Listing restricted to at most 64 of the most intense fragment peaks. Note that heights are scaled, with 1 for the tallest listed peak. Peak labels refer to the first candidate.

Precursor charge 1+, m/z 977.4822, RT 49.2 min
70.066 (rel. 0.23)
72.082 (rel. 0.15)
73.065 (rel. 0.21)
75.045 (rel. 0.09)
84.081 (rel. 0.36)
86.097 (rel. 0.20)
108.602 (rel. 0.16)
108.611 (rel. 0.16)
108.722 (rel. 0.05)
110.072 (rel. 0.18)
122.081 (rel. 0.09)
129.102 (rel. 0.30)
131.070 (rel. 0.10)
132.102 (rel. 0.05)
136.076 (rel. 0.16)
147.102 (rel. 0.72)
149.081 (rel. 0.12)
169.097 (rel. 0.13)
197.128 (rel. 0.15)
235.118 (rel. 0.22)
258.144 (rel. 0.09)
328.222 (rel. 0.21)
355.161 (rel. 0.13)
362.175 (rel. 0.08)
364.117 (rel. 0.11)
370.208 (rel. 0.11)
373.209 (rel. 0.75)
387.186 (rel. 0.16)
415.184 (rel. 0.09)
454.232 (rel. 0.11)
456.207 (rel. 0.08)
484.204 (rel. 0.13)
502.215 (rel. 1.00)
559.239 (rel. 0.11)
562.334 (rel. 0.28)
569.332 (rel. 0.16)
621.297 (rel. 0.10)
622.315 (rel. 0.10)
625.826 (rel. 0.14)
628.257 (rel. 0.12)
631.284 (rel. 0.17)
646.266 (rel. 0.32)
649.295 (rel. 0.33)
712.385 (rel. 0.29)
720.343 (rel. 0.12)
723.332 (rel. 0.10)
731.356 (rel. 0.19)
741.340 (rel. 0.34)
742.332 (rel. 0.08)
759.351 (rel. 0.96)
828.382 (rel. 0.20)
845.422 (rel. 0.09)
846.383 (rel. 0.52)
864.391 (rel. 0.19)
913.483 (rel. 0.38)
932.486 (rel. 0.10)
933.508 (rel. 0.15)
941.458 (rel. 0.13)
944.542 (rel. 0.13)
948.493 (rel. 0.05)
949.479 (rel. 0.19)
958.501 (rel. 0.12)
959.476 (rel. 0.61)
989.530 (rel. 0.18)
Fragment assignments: 502.22 b4; 759.35 b7; 846.38 b8; 84.08 imm. K-NH3; 741.34 b7-H2O; 646.27 b6; 86.10 imm. L/I; 731.36 a7; 387.19 b3; 484.20 b4-H2O; 628.26 b6-H2O; 720.34 y7; 559.24 b5; 258.14 b2; 132.10 y1
Plausible peptides:
  KEEDGSLSL (prob. 99%)
Formula: C40H68N10O18; Theoretical neutral mass: 976.4713 Da; Matched intensity: 34%; Backbone bonds with an ion: 7 of 8; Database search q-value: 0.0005; Protein: Transcription intermediary factor 1-beta (TRIM28, Q13263); Taxon: Homo sapiens; Precursor neutral mass: 976.475 Da; Stretches of unproven order: K1-E2

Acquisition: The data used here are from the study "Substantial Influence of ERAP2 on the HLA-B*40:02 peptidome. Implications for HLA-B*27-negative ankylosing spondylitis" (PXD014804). Organism(s): Homo sapiens. The study asks how the aminopeptidase ERAP2 shapes the peptide repertoire presented by HLA-B*40:02, an MHC class I allele linked to ankylosing spondylitis. HLA-B*40:02-bound peptides from wild-type and CRISPR ERAP2-knockout C1R-B*40:02 transfectant cells were compared by label-free quantitative LC-MS/MS, with three independent preparations per cell line. Experimental condition: strain: HMy2.C1R transfected with HLA-B*40:02; material: B lymphoblastoid cells; extract: HLA class I-bound peptides (W6/32 immunoaffinity, acid elution). The peptides went into the measurement without being digested by a protease. Recorded with HCD fragmentation (instrument: Q Exactive).